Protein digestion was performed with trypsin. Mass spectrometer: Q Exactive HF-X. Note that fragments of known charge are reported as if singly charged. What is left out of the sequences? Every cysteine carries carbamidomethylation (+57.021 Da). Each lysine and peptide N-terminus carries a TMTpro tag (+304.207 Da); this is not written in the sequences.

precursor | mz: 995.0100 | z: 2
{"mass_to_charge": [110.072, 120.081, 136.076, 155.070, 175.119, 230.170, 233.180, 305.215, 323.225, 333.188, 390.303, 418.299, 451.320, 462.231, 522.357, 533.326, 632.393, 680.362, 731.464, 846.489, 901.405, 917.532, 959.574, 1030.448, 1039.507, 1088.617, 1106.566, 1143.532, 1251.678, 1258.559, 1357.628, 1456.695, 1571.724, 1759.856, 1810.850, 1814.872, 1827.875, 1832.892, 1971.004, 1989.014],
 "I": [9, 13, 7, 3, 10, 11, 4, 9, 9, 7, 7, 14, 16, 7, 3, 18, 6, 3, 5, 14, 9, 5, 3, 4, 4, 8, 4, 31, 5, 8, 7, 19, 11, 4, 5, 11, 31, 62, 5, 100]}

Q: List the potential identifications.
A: LDVVDLEYFEEASR, probability 99%

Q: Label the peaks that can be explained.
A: 120.081 -> immonium F, 136.076 -> immonium Y, 175.119 -> y1, 305.215 -> tag ion, 333.188 -> y3, 390.303 -> a1, 418.299 -> b1, 462.231 -> y4, 533.326 -> b2, 632.393 -> b3, 731.464 -> b4, 846.489 -> b5, 901.405 -> y7, 959.574 -> b6, 1030.448 -> y8, 1088.617 -> b7, 1143.532 -> y9, 1251.678 -> b8, 1258.559 -> y10, 1357.628 -> y11, 1456.695 -> y12, 1571.724 -> y13, 1989.014 -> p

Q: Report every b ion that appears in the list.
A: b1, b2, b3, b4, b5, b6, b7 and b8.

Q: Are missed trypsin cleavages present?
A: No, none.

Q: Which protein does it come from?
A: Bile acid-CoA:amino acid N-acyltransferase isoform X2 (BAAT, A0A9F3VZG4), residues 202 to 215.